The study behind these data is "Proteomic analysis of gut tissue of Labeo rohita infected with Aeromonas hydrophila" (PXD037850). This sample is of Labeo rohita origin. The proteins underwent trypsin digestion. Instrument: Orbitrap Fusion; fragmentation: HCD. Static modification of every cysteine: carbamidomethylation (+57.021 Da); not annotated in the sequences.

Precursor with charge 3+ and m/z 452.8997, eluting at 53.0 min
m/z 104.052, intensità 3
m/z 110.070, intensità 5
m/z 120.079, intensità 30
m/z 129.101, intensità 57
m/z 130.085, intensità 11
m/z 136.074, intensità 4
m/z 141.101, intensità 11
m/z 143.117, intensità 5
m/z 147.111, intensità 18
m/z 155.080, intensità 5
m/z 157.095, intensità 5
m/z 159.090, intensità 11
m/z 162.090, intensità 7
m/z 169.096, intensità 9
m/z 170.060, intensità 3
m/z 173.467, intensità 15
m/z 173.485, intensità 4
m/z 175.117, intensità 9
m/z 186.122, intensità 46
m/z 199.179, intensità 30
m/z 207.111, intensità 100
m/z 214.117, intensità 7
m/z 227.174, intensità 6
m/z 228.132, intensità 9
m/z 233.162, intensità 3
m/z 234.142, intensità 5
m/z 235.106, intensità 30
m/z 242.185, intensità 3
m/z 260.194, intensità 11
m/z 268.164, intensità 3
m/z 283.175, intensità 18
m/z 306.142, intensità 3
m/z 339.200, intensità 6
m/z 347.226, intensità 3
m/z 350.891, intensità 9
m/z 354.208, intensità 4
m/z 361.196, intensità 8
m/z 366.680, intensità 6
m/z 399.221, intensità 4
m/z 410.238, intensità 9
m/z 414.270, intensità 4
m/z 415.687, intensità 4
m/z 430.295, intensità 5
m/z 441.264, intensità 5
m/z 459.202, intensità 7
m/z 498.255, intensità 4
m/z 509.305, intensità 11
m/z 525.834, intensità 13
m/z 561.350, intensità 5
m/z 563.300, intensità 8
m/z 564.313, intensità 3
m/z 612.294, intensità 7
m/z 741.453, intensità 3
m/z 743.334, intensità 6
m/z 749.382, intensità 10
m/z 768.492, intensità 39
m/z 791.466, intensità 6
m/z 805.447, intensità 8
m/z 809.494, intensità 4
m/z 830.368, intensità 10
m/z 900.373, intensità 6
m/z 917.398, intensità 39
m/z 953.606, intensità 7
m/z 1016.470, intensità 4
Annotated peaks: 104.052 (imm. M); 110.070 (imm. H); 159.090 (imm. W); 175.117 (y1); 199.179 (a2); 227.174 (b2); 361.196 (y2); 415.687 (y6^2+); 459.202 (y7^2+); 498.255 (y3); 509.305 (b5-H2O); 612.294 (y4); 743.334 (y5); 830.368 (y6); 900.373 (y7-NH3); 917.398 (y7); 1016.470 (y8)
Shortlist:
1. IINVSSMNHWR	almost certain
PTMs: none
Formula: C59H93N19O16S
Theoretical neutral mass: 1355.6768 Da
Precursor mass error: +0.3 ppm
Matched intensity: 23%
Taxon: Labeo rohita
Observed mass: 1355.677 Da
Stretches of unproven order: none